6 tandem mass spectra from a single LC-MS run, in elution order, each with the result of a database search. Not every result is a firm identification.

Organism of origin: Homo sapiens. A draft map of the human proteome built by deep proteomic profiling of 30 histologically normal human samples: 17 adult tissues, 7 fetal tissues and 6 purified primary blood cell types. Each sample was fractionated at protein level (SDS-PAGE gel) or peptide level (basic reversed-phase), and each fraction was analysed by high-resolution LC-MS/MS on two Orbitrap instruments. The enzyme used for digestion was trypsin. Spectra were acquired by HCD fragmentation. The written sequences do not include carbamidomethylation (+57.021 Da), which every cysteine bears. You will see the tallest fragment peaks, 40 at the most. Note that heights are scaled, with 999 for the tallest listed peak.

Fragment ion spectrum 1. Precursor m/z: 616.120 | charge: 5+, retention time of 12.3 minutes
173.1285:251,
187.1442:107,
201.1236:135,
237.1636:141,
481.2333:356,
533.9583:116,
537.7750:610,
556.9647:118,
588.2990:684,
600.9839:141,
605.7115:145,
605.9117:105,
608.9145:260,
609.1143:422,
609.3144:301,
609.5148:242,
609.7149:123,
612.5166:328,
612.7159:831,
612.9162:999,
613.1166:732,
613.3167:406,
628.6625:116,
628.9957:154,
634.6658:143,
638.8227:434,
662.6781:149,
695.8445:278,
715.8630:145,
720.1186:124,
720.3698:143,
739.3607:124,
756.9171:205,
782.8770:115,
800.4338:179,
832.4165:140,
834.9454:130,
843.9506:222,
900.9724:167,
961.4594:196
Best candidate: SLLKKPDGVKESTESSNTTIEDEDVKAR
Match probability: 90%
Could also be: none in contention
Elemental formula: C128H218N36O51
Neutral mass: 3075.564 Da
Assignments: 173.13 is a_2, 201.12 is b_2, 237.16 is y_4++, 481.23 is y_8++, 533.96 is b_15+++, 537.78 is y_9++, 588.30 is y_10++, 600.98 is b_17+++, 612.52 is parent-H2O^5, 612.72 is parent-NH3^5, 612.92 is parent-NH3^5 iso1, 613.12 is parent-NH3^5 iso2, 613.32 is parent-NH3^5 iso3, 634.67 is b_18+++, 638.82 is y_11++, 695.84 is y_12++, 739.36 is y_13++, 756.92 is b_14++, 782.88 is y_14++, 800.43 is b_15++, 832.42 is y_7, 834.95 is b_16-H2O++, 843.95 is b_16++, 900.97 is b_17++, 961.46 is y_8

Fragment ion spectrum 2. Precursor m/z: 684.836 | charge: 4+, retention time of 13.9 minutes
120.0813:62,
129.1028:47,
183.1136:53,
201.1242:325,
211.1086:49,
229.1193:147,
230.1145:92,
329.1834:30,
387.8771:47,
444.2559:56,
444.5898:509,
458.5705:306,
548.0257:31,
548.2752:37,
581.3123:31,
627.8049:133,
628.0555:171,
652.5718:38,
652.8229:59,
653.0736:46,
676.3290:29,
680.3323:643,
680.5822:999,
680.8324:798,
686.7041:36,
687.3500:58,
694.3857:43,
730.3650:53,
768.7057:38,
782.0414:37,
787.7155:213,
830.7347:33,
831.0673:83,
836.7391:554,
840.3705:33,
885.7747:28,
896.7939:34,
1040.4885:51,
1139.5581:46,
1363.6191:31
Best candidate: EVFGDTLNESRDPDRPPERYTSR
Match probability: 90%
Could also be: none in contention
Elemental formula: C115H178N36O42
Neutral mass: 2735.315 Da
Assignments: 120.08 is imm(F), 201.12 is a_2, 211.11 is b_2-H2O, 229.12 is b_2, 329.18 is internal TLN, 387.88 is y_9+++, 458.57 is y_11+++, 581.31 is y_9++, 627.80 is y_21++++, 628.06 is y_21++++ iso1, 652.57 is y_22++++, 652.82 is y_22++++ iso1, 653.07 is y_22++++ iso2, 680.33 is parent-H2O++++, 680.58 is parent-NH3++++, 680.83 is parent-NH3++++ iso1, 687.35 is y_11++, 730.37 is y_18+++, 768.71 is y_19+++, 787.72 is y_20+++, 836.74 is y_21+++, 1363.62 is b_12

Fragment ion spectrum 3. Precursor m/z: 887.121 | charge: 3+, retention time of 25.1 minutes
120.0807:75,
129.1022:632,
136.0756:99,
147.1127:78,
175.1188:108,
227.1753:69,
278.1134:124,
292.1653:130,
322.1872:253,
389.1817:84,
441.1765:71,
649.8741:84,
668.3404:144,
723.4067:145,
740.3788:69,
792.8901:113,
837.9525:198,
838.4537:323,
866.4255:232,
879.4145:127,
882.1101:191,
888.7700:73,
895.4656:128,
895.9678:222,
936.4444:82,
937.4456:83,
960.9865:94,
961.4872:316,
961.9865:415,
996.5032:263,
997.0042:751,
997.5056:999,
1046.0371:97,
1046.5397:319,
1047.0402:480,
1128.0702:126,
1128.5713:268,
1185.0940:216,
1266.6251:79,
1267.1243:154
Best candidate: KYNYVAMDTEFPGVVARPIGEFR
Match probability: 90%
Could also be: none in contention
Elemental formula: C122H183N31O34S
Neutral mass: 2658.341 Da
Assignments: 120.08 is imm(F), 136.08 is imm(Y), 175.12 is y_1, 292.17 is b_2, 322.19 is y_2, 389.18 is b_3-NH3, 668.34 is b_5, 837.95 is y_15++, 838.45 is y_15++ iso1, 895.47 is y_16++, 895.97 is y_16++ iso1, 960.99 is y_17++, 996.50 is y_18++, 1046.04 is y_19++

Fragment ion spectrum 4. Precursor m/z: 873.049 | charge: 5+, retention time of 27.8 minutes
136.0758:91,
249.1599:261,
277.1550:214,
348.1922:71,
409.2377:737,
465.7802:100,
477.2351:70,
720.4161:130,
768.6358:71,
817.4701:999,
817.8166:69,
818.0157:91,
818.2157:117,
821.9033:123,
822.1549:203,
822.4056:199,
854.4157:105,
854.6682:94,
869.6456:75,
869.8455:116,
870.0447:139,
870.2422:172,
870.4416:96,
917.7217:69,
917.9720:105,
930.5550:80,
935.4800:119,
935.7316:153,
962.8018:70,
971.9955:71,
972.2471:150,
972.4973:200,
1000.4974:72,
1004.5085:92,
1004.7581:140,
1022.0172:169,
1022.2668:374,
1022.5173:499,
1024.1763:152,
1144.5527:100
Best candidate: YLAEFATGNDRKEAAENSLVAYKAASDIAMTELPPTHPIR
Match probability: 60%
Could also be: none in contention
Neutral mass: 4360.209 Da
Assignments: 136.08 is imm(Y), 249.16 is a_2, 277.16 is b_2, 348.19 is b_3, 409.24 is y_7++, 465.78 is y_8++, 477.24 is b_4, 720.42 is y_6, 817.47 is y_7, 817.82 is y_38^5, 818.02 is y_38^5 iso1, 818.22 is y_38^5 iso2, 869.65 is parent-NH3^5, 869.85 is parent-NH3^5 iso1, 870.04 is parent-NH3^5 iso2, 870.24 is parent-NH3^5 iso3, 930.56 is y_8, 962.80 is b_27+++, 1000.50 is b_28+++, 1024.18 is b_29+++, 1144.55 is b_32+++

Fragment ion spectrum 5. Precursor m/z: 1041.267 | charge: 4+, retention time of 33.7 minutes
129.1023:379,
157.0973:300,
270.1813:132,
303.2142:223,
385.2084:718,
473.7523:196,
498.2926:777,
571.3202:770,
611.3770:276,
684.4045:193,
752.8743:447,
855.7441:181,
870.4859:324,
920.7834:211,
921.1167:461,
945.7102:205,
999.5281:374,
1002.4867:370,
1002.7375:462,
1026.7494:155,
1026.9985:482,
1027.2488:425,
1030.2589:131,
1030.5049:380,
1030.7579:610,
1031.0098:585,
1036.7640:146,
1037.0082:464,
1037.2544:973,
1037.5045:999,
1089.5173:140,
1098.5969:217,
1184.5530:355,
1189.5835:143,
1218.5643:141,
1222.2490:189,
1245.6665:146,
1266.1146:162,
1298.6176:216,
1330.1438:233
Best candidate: (+43.01)-ILDILGETCKSEPVKEESSELEQPFAQDTSSVGPDRK
Match probability: 90%
Could also be: none in contention
Elemental formula: C176H285N47O67S
Neutral mass: 4161.039 Da
Assignments: 129.10 is a_1, 157.10 is b_1, 270.18 is b_2, 303.21 is y_2, 385.21 is b_3, 473.75 is y_9++, 498.29 is b_4, 611.38 is b_5, 752.87 is y_14++, 920.78 is y_25+++, 921.12 is y_25+++ iso1, 1002.49 is y_18++, 1036.76 is parent-H2O++++, 1037.01 is parent-NH3++++, 1037.25 is parent-NH3++++ iso1, 1037.50 is parent-NH3++++ iso2, 1089.52 is y_20++, 1184.55 is y_32+++, 1189.58 is y_11, 1218.56 is y_22++, 1222.25 is y_33+++

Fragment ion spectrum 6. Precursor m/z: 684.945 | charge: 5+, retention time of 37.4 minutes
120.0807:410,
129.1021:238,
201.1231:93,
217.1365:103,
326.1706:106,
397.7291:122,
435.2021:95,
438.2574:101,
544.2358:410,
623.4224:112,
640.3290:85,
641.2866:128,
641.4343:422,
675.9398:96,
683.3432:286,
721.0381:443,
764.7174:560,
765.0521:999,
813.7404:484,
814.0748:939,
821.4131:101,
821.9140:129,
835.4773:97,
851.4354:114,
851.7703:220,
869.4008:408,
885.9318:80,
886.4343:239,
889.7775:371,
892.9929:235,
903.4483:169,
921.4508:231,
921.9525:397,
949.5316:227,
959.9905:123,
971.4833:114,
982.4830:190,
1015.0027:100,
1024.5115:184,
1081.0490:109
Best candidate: (+43.01)-KQDEPIDLFMIEIMEMKHKSETDTSLIR
Match probability: 90%
Could also be: none in contention
Elemental formula: C147H242N38O49S3
Neutral mass: 3419.689 Da
Assignments: 120.08 is imm(F), 201.12 is internal SL, 326.17 is internal PID, 435.20 is b_7++, 544.24 is b_4, 640.33 is y_16+++, 641.29 is b_5, 683.34 is y_17+++, 721.04 is y_18+++, 764.72 is y_19+++, 765.05 is y_19+++ iso1, 813.74 is y_20+++, 814.07 is y_20+++ iso1, 851.44 is y_21+++, 851.77 is y_21+++ iso1, 869.40 is b_7, 889.78 is y_22+++, 903.45 is y_15++, 959.99 is y_16++, 982.48 is b_8, 1024.51 is y_17++, 1081.05 is y_18++